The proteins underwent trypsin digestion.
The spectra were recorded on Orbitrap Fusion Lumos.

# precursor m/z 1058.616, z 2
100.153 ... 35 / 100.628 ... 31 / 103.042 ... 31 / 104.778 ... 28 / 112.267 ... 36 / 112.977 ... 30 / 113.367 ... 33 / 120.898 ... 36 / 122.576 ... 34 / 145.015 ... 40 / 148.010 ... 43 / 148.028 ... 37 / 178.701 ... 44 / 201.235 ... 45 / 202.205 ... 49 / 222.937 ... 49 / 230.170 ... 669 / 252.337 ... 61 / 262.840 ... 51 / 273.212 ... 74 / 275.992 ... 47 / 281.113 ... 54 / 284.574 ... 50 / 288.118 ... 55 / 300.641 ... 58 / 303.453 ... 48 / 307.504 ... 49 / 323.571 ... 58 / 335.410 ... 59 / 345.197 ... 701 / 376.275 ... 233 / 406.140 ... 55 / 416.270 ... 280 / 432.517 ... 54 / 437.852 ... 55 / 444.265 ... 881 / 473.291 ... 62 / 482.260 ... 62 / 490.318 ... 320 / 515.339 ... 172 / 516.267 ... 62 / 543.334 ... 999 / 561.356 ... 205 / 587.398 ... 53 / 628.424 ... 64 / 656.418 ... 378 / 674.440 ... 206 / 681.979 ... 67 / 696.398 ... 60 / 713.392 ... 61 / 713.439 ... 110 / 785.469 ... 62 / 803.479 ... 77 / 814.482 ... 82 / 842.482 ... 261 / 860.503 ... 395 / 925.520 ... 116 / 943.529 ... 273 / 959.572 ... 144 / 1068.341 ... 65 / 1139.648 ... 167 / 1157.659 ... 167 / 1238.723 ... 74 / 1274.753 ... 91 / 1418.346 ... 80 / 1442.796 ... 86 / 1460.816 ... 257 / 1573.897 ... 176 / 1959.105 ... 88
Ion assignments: 376.275 y1 +K(tmt); 490.318 y2 +N; 561.356 y3 +A; 674.440 y4 +L; 803.479 y5 +E; 860.503 y6 +G; 959.572 y7 +V; 1274.753 y10 +TIT; 1460.816 y12 +GE; 1573.897 y13 +I; 345.197 b1 +(tmt)-D; 444.265 b2 +V; 543.334 b3 +V; 656.418 b4 +I; 713.439 b5 +G; 842.482 b6 +E; 943.529 b7 +T; 1157.659 b9 +IT; 1442.796 b12 +VGE; 473.291 y2-NH3; 785.469 y5-H2O; 925.520 b7-H2O; 1139.648 b9-H2O; 1238.723 b10-H2O; 416.270 a2; 515.339 a3; 628.424 a4; 814.482 a6; 288.118 int. GET; 230.170 intact tag
Assignment: (tmt)-DVVIGETITVGELANK(tmt)
ID confidence: 99%
Mods: a TMT 6/10/11-plex tag on the N-terminus and a TMT 6/10/11-plex tag on K16; Formula: C88[13C]8H164N20[15N]2O30; Theoretical neutral mass: 2115.2193 Da; Matched intensity: 80%; Neutral mass: 2115.217 Da; Order not fixed by the main ion series: I8-T9